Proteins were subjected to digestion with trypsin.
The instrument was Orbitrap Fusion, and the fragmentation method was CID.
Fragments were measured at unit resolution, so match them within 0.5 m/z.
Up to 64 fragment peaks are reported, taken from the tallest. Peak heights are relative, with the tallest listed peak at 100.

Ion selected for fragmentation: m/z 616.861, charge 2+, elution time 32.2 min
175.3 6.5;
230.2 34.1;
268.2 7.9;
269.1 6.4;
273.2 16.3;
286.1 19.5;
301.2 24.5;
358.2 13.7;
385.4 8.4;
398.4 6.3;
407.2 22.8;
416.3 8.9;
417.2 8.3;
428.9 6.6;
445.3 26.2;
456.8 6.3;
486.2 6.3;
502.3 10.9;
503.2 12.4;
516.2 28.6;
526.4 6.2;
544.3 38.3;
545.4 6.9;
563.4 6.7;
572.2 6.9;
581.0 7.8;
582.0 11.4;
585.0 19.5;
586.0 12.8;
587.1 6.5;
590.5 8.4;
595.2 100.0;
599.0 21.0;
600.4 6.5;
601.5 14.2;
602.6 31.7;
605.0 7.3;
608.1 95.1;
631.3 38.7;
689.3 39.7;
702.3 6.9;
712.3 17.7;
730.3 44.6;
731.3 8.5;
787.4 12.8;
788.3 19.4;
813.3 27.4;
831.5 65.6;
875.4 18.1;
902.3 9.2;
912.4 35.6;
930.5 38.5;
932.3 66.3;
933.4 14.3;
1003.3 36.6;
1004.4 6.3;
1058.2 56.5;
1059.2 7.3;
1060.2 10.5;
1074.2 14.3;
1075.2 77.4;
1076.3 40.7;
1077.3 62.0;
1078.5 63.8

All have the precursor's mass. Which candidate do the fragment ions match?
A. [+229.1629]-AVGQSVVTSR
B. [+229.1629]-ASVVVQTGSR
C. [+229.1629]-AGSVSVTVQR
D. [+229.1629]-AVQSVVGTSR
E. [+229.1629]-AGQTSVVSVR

Choice C ([+229.1629]-AGSVSVTVQR).

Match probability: 0.99
Identified fragments: 175.3 [y1], 273.2 [a1], 286.1 [y2-17], 301.2 [b1], 358.2 [b2], 445.3 [b3], 486.2 [y4-17], 503.2 [y4], 516.2 [a4], 526.4 [b4-18], 544.3 [b4], 545.4 [b4 13C], 608.1 [precursor-18^2], 631.3 [b5], 689.3 [y6], 730.3 [b6], 731.3 [b6 13C], 788.3 [y7], 813.3 [b7-18], 831.5 [b7], 875.4 [y8], 930.5 [b8]